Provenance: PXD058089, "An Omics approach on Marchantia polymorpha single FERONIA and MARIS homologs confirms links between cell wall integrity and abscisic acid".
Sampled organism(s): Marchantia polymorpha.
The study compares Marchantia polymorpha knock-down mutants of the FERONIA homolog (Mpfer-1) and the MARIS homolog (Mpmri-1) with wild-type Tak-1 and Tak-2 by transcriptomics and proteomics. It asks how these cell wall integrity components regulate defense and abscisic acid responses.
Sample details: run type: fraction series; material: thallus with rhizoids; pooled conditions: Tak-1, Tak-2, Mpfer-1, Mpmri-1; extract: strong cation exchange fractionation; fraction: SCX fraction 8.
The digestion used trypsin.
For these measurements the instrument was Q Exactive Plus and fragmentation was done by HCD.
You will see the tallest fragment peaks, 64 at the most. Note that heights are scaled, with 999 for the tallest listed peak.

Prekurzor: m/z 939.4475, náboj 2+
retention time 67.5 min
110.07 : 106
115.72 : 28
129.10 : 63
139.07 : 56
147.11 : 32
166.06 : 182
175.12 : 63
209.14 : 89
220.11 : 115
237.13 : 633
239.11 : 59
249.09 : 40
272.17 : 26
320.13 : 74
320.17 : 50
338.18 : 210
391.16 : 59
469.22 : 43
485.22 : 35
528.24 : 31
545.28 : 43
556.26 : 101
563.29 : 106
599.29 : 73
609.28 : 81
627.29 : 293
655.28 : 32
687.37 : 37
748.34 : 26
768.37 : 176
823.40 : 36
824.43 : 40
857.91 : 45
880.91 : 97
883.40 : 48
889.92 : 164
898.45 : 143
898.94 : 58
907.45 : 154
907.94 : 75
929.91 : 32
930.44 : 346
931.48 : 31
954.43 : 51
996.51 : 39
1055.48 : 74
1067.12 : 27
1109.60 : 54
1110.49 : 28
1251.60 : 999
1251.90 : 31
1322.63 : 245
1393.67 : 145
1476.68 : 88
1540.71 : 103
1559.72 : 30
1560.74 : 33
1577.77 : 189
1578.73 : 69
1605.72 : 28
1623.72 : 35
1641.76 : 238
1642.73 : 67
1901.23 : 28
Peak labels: 175.12 y1, 469.22 y3, 655.28 y5, 768.37 y6, 883.40 y7, 954.43 y8, 1055.48 y9, 528.24 y9²⁺, 1251.60 y11, 1322.63 y12, 1393.67 y13, 1641.76 y15, 889.92 y16²⁺, 237.13 b2, 338.18 b3, 485.22 b4, 556.26 b5, 627.29 b6, 823.40 b8, 1540.71 b15, 1577.77 y15-CH4SO, 1623.72 y15-H2O, 880.91 y16-H2O²⁺, 320.17 b3-H2O, 563.29 b6-CH4SO, 609.28 b6-H2O, 209.14 a2, 599.29 a6, 907.45 precursor-CH4SO²⁺, 930.44 precursor-H2O²⁺, 239.11 internal HT, 249.09 internal TM(+15.99), 320.13 internal TM(+15.99)A, 391.16 internal TM(+15.99)AA, 110.07 Imm-H
Hits:
1. VHTM(+15.99)AAPVTADLGEMYR 99%
Mods: oxidation on M4
Molecular formula: C80H128N22O26S2
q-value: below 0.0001
Residues whose order the peaks leave open: P7-V8, G13-E14